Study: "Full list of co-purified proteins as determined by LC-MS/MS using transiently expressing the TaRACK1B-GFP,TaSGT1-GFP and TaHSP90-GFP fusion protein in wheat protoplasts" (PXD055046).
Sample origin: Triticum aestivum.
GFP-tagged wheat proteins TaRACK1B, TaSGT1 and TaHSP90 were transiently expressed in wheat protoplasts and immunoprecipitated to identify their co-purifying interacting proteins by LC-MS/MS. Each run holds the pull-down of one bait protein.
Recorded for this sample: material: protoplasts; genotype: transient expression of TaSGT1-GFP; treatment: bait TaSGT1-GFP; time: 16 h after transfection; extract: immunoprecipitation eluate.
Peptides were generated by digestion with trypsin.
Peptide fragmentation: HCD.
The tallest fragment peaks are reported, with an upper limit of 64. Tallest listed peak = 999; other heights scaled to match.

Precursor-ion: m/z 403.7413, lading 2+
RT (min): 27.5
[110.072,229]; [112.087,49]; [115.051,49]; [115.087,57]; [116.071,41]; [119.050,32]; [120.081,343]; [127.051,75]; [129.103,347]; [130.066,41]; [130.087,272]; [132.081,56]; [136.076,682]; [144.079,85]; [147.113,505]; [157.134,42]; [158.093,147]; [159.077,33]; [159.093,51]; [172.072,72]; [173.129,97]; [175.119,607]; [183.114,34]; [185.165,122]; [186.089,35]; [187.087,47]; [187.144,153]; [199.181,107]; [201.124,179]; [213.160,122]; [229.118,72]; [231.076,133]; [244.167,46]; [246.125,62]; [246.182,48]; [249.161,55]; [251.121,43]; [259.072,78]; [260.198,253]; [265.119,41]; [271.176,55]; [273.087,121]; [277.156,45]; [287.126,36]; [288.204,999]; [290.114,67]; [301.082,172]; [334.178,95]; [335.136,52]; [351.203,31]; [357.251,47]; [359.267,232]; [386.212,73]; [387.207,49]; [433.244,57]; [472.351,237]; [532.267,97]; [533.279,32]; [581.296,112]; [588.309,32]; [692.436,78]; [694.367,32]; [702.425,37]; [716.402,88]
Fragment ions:
129.103: y1-H2O
130.087: y1-NH3
136.076: Y immonium
144.079: a2
147.113: y1
172.072: b2
260.198: y2
334.178: GYI internal
335.136: b3
359.267: y3
433.244: GYIV internal
472.351: y4
692.436: y6
Hits:
1. NGYIVIK	very high, 99%
Chemical formula: C38H63N9O10
Calculated monoisotopic mass: 805.4698 Da
Precursor error: -2.2 ppm
Share of listed intensity explained: 35%
Backbone bonds with an ion: 6 of 6
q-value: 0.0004
Order not shown by the fragments: none